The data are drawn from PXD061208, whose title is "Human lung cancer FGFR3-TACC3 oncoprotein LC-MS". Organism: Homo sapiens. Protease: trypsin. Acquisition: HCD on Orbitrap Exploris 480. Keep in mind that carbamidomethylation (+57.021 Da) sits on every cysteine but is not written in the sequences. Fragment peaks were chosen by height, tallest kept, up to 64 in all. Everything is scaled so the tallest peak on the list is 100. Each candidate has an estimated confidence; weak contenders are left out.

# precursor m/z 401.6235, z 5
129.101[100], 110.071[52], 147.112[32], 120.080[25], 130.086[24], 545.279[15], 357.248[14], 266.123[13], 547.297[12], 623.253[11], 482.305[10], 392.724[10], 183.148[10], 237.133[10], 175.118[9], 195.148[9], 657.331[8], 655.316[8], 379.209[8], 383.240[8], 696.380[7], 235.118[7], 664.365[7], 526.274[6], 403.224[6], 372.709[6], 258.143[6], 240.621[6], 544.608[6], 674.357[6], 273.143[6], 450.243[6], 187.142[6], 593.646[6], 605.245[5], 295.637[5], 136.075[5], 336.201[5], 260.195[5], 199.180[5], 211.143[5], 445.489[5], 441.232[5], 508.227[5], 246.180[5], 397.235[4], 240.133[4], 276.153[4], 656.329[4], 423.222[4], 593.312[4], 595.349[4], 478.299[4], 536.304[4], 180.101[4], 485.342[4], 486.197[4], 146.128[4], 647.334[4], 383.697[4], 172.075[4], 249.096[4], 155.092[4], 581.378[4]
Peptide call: IIKEESDSFKENVKPIK (firm)
Chemical formula: C90H150N22O29
Calculated mass: 2003.0939 Da
Matched intensity: 40%
Cleavages seen: 8 of 16
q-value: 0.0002
Observed mass: 2003.081 Da
Residues the ladder does not order: K3-E5, S6-D7, S8-F9, K10-V13
Assignments:
120.080: F immonium
129.101: y1-H2O
130.086: y1-NH3
147.112: y1
199.180: a2
260.195: y2
357.248: y3
397.235: y10+++
478.299: y8++
485.342: y4
593.312: y15+++
593.646: y15+++ iso1
595.349: y10++
696.380: y12++